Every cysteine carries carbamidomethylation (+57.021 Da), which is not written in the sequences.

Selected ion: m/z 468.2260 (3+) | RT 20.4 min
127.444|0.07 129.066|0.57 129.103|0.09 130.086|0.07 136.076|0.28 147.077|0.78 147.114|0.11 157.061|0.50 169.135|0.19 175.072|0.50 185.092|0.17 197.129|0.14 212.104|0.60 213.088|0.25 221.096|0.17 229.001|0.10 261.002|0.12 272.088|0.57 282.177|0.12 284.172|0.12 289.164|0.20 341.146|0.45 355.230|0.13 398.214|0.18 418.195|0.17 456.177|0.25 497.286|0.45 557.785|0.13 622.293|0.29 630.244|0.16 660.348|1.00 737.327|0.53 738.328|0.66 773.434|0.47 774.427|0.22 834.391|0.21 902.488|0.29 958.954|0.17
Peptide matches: {"SSDPNELYVNHK": "near certain"}
Mods: none | Formula: C60H91N17O22 | Precursor error: +2.6 ppm | Explained intensity: 64% | Cleavages seen: 8 of 11 | Observed mass: 1401.656 Da | Stretches of unproven order: D3-N5
Peak annotations: 129.103 -> y1-H2O | 130.086 -> y1-NH3 | 136.076 -> imm Y | 147.077 -> a2 | 147.114 -> y1 | 157.061 -> b2-H2O | 175.072 -> b2 | 185.092 -> int. DP-CO | 212.104 -> int. PN | 213.088 -> int. DP | 272.088 -> b3-H2O | 284.172 -> y2 | 341.146 -> int. PNE | 398.214 -> y3 | 456.177 -> int. DPNE | 497.286 -> y4 | 630.244 -> b6 | 660.348 -> y5 | 773.434 -> y6 | 902.488 -> y7

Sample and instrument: Sample from Homo sapiens. Fragmented by HCD.